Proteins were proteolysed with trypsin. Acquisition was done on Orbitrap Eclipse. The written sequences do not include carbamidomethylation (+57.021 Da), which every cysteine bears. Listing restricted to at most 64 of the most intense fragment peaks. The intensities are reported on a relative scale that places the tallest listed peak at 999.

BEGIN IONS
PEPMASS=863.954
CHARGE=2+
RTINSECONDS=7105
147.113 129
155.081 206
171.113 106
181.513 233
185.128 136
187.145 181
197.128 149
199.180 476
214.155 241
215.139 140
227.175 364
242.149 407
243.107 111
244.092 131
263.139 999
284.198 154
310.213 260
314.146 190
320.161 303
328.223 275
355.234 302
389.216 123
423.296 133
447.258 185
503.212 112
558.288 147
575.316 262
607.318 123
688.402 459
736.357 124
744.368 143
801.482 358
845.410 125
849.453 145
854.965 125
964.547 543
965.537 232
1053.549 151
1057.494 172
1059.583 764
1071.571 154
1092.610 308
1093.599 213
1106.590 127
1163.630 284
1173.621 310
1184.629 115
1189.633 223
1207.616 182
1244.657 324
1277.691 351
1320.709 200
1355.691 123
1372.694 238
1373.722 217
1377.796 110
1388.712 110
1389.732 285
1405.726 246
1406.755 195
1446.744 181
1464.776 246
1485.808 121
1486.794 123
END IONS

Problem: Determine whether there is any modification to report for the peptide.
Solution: The answer is no.

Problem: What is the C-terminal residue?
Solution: Phenylalanine (F)

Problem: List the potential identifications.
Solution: ALVAIGTHDLDTLSGPF
Match probability: 99%

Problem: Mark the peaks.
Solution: 263.14 y2 | 320.16 y3 | 736.36 y7 | 1372.69 y13 | 185.13 b2 | 284.20 b3 | 355.23 b4 | 1106.59 b11 | 1207.62 b12 | 1320.71 b13 | 1464.78 b15 | 1189.63 b12-H2O | 1389.73 b14-H2O | 1446.74 b15-H2O | 854.97 precursor-H2O^2 | 242.15 int. AIG

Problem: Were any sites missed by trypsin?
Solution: The peptide contains none.

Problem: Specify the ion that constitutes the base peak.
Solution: mz=263.139; ion=y2; description=the last 2 residues (PF), charge 1+